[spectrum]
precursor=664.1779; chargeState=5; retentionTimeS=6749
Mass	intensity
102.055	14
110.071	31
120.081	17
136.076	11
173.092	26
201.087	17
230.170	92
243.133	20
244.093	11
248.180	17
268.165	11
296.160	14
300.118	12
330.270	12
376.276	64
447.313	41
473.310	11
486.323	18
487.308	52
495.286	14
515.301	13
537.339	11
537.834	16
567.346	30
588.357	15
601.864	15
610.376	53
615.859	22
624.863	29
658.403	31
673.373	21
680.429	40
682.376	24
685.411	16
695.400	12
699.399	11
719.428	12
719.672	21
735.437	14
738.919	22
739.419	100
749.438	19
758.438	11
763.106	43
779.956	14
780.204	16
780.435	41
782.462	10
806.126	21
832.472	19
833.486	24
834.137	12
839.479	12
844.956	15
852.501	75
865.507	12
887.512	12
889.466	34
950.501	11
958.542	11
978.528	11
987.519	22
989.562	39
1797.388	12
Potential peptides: {"EALEK(+229.16)TEK(+229.16)QLETIDQLHLEYAK(+229.16)": "very high, 99%"}
PTMs: a TMT 6/10/11-plex tag on K5, a TMT 6/10/11-plex tag on K8 and a TMT 6/10/11-plex tag on K22 | Formula: C140[13C]12H249N32[15N]3O46 | Monoisotopic mass: 3315.8535 Da | Precursor error: -0.1 ppm | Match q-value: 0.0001 | Protein match: Actinin alpha 4 (ACTN4, A0ABI8AA22) | Observed mass: 3315.853 Da | Stretches of unproven order: E1-A2, L3-T6, K8-Q9, T12-I13, Q15-L16
Peak identities: 739.419 = y4 | 230.170 = whole tag | 852.501 = y5 | 376.276 = y1 | 610.376 = y3 | 487.308 = EK(+229.16) internal | 763.106 = y15+++ | 780.435 = y11++ | 447.313 = y2 | 989.562 = y6 | 110.071 = imm(H) | 173.092 = a2 | 615.859 = y8++ | 673.373 = y9++ | 806.126 = y16+++ | 243.133 = LE internal | 749.438 = b9-H2O++ | 486.323 = K(+229.16)Q internal | 201.087 = b2 | 685.411 = b8-H2O++ | 844.956 = y12++ | 588.357 = EK(+229.16)T internal | 102.055 = a1 | 495.286 = y6++ | 296.160 = b3-H2O | 136.076 = imm(Y) | 244.093 = DQ internal | 758.438 = b9++ | 782.462 = b5-H2O

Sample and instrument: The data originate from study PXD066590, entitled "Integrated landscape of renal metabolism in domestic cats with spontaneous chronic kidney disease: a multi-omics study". Material from Felis catus was analysed. Enzyme: trypsin. The instrument used was Orbitrap Fusion Lumos.